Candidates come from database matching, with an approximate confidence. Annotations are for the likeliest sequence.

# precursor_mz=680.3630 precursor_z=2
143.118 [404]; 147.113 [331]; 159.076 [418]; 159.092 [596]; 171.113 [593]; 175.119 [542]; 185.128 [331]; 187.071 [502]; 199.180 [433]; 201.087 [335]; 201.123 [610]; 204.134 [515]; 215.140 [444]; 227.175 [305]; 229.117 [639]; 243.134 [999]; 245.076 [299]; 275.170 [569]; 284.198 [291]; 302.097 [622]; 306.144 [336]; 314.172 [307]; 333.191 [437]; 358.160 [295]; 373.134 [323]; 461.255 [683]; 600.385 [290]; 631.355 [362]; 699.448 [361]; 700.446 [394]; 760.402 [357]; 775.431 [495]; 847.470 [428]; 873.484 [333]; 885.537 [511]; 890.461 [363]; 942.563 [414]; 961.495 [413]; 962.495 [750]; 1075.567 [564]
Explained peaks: 147.113 = y1, 333.191 = y2, 775.431 = y6, 187.071 = b2, 302.097 = b3, 373.134 = b4, 159.076 = a2, 284.198 = internal ALV, 159.092 = immonium W
Likeliest peptide: DADALVIVTEWK
Estimated probability: 0.99
Other contenders: n/a
Modifications: none | Molecular formula: C62H98N14O20 | Mass error: +2.4 ppm | Share of listed intensity explained: 22% | Bonds covered: 6 of 11 | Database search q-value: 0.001 | From protein: UDP-glucose 6-dehydrogenase (ugd, Q1LQG4) | Location: 398-409 | Organism: Cupriavidus metallidurans | Neutral mass: 1358.711 Da | Order not fixed by the main ion series: D1-A2, L5-V6, I7-E10

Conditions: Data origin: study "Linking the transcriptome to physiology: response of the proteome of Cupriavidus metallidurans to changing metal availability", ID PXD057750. Sample source (organism): Cupriavidus metallidurans CH34. Experimental condition: medium: Tris-buffered mineral salt medium with sodium gluconate. Peptides were produced with trypsin as the protease. Fragmentation was carried out by HCD, with Orbitrap Exploris 480 as the instrument.